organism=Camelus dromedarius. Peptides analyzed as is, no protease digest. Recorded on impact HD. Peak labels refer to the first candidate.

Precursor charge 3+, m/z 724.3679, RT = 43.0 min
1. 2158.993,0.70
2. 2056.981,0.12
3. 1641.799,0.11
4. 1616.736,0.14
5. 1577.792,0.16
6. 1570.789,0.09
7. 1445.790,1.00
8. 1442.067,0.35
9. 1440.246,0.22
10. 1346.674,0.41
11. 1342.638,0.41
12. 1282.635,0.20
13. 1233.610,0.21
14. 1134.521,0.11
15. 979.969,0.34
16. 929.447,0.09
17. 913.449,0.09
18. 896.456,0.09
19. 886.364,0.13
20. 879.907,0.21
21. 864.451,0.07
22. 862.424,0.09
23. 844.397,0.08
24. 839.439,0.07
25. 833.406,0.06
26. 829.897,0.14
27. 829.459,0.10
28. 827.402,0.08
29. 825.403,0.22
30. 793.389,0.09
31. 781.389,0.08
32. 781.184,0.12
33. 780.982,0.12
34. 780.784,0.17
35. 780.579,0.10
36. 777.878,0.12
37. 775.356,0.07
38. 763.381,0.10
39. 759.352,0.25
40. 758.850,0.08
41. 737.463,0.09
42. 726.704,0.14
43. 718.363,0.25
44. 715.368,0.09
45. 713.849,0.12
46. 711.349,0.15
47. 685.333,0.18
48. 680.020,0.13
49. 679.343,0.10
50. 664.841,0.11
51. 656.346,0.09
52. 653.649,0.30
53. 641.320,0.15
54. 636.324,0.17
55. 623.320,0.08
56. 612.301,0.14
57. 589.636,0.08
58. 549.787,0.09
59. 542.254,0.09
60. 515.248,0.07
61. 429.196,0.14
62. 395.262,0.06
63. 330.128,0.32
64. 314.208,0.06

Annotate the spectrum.
y5 = 542.25, y6 = 641.32, y8 = 825.40, y13 = 1342.64, y15 = 1616.74, y16^2+ = 844.40, y17^2+ = 879.91, y18^2+ = 929.45, y19^2+ = 979.97, y19^3+ = 653.65, b3 = 314.21, b8 = 829.46, b11^2+ = 549.79, b12^2+ = 623.32, b13 = 1346.67, b4-H2O = 395.26, b13-H2O^2+ = 664.84, p-H2O^3+ = 718.36, int HHPG = 429.20

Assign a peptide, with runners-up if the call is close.
  LVTVAAHHPGDFTPSVHASLD	0.99